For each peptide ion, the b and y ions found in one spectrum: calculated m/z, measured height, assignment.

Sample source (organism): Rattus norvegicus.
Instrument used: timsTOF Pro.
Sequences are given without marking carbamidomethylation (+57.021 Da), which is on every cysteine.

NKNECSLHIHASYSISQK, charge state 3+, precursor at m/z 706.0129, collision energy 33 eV
(486.231,100) [b4]
(937.447,74) [y16^2]
(735.889,69) [y13^2]
(696.328,58) [b12^2]
(921.434,55) [b16^2]
(492.222,43) [b8^2]
(362.203,43) [y3]
(617.293,42) [b10^2]
(983.436,28) [b8]
(883.452,25) [y8]
(475.287,20) [y4]
(1020.511,8) [y9]

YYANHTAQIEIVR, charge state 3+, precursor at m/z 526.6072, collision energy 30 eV
(707.875,100) [y12^2]
(533.804,64) [y9^2]
(387.271,62) [y3]
(516.314,53) [y4]
(626.344,53) [y11^2]
(274.187,53) [y2]
(327.134,43) [b2]
(828.494,43) [y7]
(821.358,40) [b7]
(757.457,36) [y6]
(629.398,36) [y5]
(929.541,25) [y8]
(949.416,17) [b8]

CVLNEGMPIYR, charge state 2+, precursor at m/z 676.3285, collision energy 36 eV
(548.319,100) [y4]
(616.276,89) [b5]
(865.424,89) [y7]
(487.233,85) [b4]
(979.467,69) [y8]
(1092.551,68) [y9]
(736.381,67) [y6]
(260.106,64) [b2]
(338.182,55) [y2]
(679.360,42) [y5]
(373.190,39) [b3]
(804.338,29) [b7]
(451.266,19) [y3]
(1014.475,11) [b9]

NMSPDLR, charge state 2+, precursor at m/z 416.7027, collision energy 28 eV
(587.315,100) [y5]
(500.283,47) [y4]
(718.355,43) [y6]
(288.203,42) [y2]
(333.123,33) [b3]
(403.230,32) [y3]
(246.091,18) [b2]

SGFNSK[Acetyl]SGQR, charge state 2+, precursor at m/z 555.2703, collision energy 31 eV
(818.411,100) [y7]
(406.172,77) [b4]
(807.363,62) [b8]
(617.337,61) [y5]
(704.369,59) [y6]
(447.231,57) [y4]
(965.480,46) [y8]
(303.178,38) [y2]
(360.199,36) [y3]
(493.204,30) [b5]
(663.310,19) [b6]

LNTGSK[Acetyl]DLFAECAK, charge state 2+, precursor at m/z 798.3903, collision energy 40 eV
(228.134,100) [b2]
(378.181,75) [y3]
(507.223,55) [y4]
(1267.599,50) [y11]
(578.260,43) [y5]
(758.368,43) [b7]
(953.440,40) [y8]
(725.329,39) [y6]
(1210.577,39) [y10]
(1368.646,36) [y12]
(871.452,36) [b8]
(1123.545,34) [y9]
(838.413,27) [y7]
(1218.600,24) [b11]
(1018.520,20) [b9]
(329.182,9) [b3]

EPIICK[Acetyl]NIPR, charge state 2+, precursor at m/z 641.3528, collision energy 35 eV
(829.435,100) [y6]
(942.519,51) [y7]
(272.172,41) [y2]
(669.404,37) [y5]
(499.299,24) [y4]
(1055.603,18) [y8]
(385.256,16) [y3]
(340.187,9) [b3]
(227.103,4) [b2]
(897.450,4) [b7]
(1010.534,3) [b8]
(783.407,3) [b6]
(613.301,3) [b5]
(453.271,2) [b4]
(1152.656,1) [y9]

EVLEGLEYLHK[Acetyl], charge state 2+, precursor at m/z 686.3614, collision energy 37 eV
(1030.520,100) [y8]
(901.478,83) [y7]
(770.393,72) [b7]
(229.118,69) [b2]
(326.182,58) [y2]
(342.202,50) [b3]
(471.245,49) [b4]
(1143.604,45) [y9]
(602.330,35) [y4]
(528.266,31) [b5]
(731.372,31) [y5]
(844.456,20) [y6]
(439.266,19) [y3]

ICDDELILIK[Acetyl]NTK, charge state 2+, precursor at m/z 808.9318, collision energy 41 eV
(746.303,100) [b6]
(633.218,88) [b5]
(532.309,81) [y4]
(362.203,80) [y3]
(758.477,75) [y6]
(645.393,71) [y5]
(871.561,67) [y7]
(1085.555,42) [b9]
(389.149,40) [b3]
(274.122,37) [b2]
(984.645,36) [y8]
(859.387,33) [b7]
(1228.715,31) [y10]
(972.471,20) [b8]
(1255.660,19) [b10]
(1113.688,16) [y9]
(1343.742,11) [y11]
(504.176,11) [b4]

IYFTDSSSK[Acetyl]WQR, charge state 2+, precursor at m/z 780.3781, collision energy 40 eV
(303.178,100) [y2]
(1035.485,94) [y8]
(1283.601,94) [y10]
(920.458,91) [y7]
(424.223,86) [b3]
(489.257,81) [y3]
(525.271,80) [b4]
(640.298,70) [b5]
(277.155,67) [b2]
(746.394,65) [y5]
(1071.499,63) [b9]
(833.426,61) [y6]
(1136.533,61) [y9]
(901.394,59) [b8]
(727.330,55) [b6]
(1446.665,45) [y11]
(659.362,44) [y4]
(814.362,28) [b7]

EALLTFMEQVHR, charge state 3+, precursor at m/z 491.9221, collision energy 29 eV
(580.798,100) [y9^2]
(473.732,93) [y7^2]
(312.178,80) [y2]
(668.347,67) [y5]
(799.388,57) [y6]
(524.256,48) [y8^2]
(539.305,48) [y4]
(650.324,43) [b11^2]
(946.456,36) [y7]
(1047.504,19) [y8]
(411.246,9) [y3]